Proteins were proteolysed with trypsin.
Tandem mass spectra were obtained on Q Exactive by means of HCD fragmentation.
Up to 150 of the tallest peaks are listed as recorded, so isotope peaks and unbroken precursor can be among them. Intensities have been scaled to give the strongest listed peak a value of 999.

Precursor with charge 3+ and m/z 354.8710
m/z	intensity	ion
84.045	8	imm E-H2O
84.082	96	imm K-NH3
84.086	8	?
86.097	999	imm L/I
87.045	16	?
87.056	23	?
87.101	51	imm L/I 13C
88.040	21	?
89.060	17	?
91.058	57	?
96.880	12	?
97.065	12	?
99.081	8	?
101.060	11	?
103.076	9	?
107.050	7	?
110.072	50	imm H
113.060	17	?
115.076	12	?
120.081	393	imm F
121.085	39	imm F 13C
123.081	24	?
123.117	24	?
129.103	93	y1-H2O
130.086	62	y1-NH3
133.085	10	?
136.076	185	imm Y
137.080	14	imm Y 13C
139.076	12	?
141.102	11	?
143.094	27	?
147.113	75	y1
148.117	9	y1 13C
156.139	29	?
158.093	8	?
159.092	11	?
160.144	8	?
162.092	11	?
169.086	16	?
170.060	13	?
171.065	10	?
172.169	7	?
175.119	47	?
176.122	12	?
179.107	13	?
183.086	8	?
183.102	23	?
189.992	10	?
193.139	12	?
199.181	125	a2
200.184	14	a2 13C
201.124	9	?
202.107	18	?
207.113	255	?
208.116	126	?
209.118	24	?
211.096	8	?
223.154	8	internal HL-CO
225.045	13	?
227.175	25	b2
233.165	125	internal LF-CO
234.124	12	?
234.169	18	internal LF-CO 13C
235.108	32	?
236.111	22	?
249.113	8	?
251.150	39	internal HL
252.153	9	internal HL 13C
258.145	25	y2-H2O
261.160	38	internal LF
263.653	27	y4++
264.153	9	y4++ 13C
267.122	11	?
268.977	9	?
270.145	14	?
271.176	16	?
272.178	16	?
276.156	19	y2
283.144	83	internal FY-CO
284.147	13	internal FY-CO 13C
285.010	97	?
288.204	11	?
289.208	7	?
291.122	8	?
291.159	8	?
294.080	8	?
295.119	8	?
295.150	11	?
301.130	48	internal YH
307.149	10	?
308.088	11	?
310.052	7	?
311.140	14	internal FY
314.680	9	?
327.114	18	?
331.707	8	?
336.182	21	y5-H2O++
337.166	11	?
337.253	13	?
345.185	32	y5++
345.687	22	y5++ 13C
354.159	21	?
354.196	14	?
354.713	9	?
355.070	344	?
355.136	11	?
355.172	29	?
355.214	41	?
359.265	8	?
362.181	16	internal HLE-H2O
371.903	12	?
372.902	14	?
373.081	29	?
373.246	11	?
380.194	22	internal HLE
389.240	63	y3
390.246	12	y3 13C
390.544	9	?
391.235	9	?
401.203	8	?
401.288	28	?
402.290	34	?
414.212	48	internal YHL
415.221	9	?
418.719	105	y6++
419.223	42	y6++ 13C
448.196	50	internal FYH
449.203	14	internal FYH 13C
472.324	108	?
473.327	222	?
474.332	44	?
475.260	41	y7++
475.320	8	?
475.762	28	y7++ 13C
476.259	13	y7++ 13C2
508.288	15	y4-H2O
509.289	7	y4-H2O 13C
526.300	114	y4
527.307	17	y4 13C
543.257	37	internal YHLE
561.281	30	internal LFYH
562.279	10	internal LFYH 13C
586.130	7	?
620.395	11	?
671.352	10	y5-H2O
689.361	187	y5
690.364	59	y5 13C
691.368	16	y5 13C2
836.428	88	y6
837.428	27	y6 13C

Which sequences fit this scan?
{"ILFYHLEK": 0.99}

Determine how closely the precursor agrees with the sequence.
Error +0.2 ppm vs. calculated m/z 354.8709.

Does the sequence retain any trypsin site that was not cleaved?
No.

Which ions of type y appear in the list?
y1, y2, y3, y4, y5, y6 and y7.

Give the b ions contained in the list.
b2.